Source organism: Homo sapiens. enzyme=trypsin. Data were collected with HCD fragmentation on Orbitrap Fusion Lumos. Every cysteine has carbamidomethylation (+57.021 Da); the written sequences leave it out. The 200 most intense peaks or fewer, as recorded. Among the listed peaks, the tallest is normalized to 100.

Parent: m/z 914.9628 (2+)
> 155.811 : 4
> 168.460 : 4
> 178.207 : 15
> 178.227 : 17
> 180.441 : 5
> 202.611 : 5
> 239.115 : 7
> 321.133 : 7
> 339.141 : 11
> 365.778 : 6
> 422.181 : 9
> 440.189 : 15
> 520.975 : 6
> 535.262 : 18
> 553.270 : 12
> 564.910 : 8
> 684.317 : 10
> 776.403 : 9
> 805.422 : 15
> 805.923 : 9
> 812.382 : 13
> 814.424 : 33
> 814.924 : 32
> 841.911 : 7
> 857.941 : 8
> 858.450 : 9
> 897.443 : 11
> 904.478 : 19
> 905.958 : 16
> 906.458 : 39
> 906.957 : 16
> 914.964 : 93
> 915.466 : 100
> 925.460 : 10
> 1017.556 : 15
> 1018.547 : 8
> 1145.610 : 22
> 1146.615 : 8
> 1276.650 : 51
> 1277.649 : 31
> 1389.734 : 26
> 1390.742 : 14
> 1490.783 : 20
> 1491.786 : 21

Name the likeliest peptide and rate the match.
NSHTIMQIQCK(gg)GGLK
How sure: 95%

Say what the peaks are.
239.115  int(HT)
321.133  b3-H2O
339.141  b3
422.181  b4-H2O
440.189  b4
535.262  b5-H2O
553.270  b5
684.317  b6
776.403  y6
805.422  y13-H2O^2
805.923  y13-H2O^2 13C
814.424  y13^2
814.924  y13^2 13C
841.911  b14^2
857.941  y14^2
858.450  y14^2 13C
905.958  precursor-H2O^2
906.458  precursor-NH3^2
906.957  precursor-NH3^2 13C
914.964  precursor^2
915.466  precursor^2 13C
925.460  b8
1017.556  y8
1145.610  y9
1146.615  y9 13C
1276.650  y10
1277.649  y10 13C
1389.734  y11
1390.742  y11 13C
1490.783  y12
1491.786  y12 13C